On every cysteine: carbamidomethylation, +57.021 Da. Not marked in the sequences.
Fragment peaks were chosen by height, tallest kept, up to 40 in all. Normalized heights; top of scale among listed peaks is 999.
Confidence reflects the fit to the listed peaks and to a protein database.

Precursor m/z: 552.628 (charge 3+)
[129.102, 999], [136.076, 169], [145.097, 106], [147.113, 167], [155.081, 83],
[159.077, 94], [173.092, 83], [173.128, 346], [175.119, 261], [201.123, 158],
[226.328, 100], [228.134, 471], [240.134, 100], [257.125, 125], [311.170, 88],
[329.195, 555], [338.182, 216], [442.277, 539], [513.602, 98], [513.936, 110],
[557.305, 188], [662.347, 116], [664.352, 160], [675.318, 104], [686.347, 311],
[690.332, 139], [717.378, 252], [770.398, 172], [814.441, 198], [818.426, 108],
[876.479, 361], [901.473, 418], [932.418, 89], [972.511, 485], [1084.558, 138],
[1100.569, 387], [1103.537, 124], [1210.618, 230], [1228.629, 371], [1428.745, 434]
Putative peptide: VQTVQQASKEDIPGR
Probability: 0.99
PTMs: none
Elemental formula: C69H118N22O25
Calculated mass: 1654.8638 Da
Matched intensity: 63%
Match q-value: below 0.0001
Protein match: Latexin (Lxn, Q64361)
Observed mass: 1654.862 Da
Order not fixed by the main ion series: V1-Q2, T3-V4, P13-G14
Annotation:
175.12	y1
329.20	y3
442.28	y4
557.31	y5
686.35	y6
814.44	y7
901.47	y8
972.51	y9
1100.57	y10
1228.63	y11
1428.75	y13
228.13	b2
664.35	b12^2
1210.62	y11-H2O
770.40	y14-NH3^2
311.17	b3-H2O
155.08	internal PG
159.08	internal AS
173.13	internal TV-CO
201.12	internal TV
257.13	internal QQ

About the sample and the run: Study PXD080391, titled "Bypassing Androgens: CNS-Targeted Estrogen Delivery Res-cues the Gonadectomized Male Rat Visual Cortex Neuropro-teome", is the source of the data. Sampled organism(s): Rattus norvegicus. Conditions of this sample: strain: Brown Norway; material: visual cortex. The digesting enzyme was trypsin. Source instrument: Orbitrap Exploris 480.